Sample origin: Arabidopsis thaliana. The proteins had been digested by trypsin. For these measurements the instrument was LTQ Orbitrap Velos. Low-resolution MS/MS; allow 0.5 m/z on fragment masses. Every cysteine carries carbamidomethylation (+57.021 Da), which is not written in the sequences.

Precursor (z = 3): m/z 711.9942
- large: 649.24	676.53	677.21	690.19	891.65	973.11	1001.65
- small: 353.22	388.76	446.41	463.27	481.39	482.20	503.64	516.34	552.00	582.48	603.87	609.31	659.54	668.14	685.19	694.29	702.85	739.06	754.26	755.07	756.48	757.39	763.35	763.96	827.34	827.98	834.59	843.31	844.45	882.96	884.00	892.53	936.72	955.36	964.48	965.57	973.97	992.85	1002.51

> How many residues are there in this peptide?
It has 19 residues.

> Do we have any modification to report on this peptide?
None.

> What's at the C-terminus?
The residue is asparagine (N).

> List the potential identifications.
{"RGPQTVHDASNQSFQQYGN": 0.99}

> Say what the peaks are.
y3 353.22, b8^2+ 446.41, y4-H2O 463.27, y4 481.39, y4 M+1 482.20, b11^2+ 582.48, y5 609.31, b17^3+ 649.24, b18^3+ 668.14, b13^2+ 690.19, y6 756.48, y6 M+1 757.39, b14^2+ 763.35, b15^2+ 827.34, y7 843.31, y7 M+1 844.45, b16^2+ 891.65, b17^2+ 973.11, b18^2+ 1001.65